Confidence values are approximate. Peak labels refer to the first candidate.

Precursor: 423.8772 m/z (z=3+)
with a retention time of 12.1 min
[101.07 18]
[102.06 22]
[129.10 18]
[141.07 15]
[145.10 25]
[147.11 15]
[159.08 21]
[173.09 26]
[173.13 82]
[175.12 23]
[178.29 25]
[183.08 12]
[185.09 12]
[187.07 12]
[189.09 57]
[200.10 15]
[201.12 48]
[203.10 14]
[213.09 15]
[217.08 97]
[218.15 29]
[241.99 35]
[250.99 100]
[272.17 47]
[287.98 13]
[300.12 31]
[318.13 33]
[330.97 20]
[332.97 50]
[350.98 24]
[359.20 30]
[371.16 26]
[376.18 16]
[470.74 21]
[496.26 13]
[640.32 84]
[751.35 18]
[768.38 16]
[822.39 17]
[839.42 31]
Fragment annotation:
175.12: y1
272.17: y2
359.20: y3
496.26: y4
640.32: y6
768.38: y7
839.42: y8
470.74: y9^2
201.12: b2
751.35: y7-NH3
376.18: y7-NH3^2
822.39: y8-NH3
173.13: a2
300.12: int SET-H2O
318.13: int SET
101.07: Imm-Q
102.06: Imm-E
Ranked matches:
1. ISETAQGSHSPR	0.99
Modified residues: none | Chemical formula: C51H84N18O20 | Calculated mass: 1268.6109 Da | Error: -0.9 ppm | Explained intensity: 45% | Bond coverage: 9 of 11 | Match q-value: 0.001 | Neutral mass: 1268.610 Da

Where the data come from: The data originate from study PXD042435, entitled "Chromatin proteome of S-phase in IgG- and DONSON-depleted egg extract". Organism of origin: Xenopus laevis. Experimental condition: material: egg extract replicating chromatin; fraction: band 06. Proteolysis was carried out with trypsin. Data acquired on Orbitrap Fusion Lumos.